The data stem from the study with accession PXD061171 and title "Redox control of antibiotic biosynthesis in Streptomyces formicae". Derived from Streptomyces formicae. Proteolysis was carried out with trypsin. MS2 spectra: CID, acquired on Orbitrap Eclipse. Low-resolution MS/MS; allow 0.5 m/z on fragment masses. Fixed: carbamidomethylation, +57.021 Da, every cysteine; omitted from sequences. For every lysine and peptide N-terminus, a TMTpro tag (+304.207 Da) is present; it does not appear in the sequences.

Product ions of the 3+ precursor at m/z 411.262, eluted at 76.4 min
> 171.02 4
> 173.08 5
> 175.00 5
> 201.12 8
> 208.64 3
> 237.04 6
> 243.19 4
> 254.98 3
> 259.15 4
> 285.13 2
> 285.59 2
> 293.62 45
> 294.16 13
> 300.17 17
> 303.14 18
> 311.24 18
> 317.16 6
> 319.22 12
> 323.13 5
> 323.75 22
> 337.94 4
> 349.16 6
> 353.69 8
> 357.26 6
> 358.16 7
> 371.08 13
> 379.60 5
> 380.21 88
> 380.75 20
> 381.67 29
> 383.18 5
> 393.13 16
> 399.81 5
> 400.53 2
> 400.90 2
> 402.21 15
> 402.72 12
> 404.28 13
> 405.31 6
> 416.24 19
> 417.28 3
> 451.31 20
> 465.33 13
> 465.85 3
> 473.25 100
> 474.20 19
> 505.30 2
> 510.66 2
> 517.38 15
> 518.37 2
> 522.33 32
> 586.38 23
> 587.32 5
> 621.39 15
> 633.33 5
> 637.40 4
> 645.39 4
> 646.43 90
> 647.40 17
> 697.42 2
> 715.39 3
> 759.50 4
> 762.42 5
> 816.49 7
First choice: VLELGLQR
Assignment confidence: 99%
Modifications: only the fixed ones
Formula: C49[13C]7H99N13[15N]2O15
Calculated mass: 1230.7621 Da
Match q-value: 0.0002
Neutral mass: 1230.764 Da
Fragment annotation: y4 473.25, b3 646.43, b4 2+ 380.21, y5 2+ 293.62, y5 586.38, b3 2+ 323.75, y4 isotope 474.20, y3 416.24, y2 303.14, b3 isotope 647.40, b2 517.38, b1 404.28, b6 2+ 465.33, b5 816.49, y6 2+ 358.16, y5 isotope 587.32, b4 759.50, y3 isotope 417.28, y3 2+ 208.64, y6 715.39, b2 isotope 518.37, y2-H2O 285.13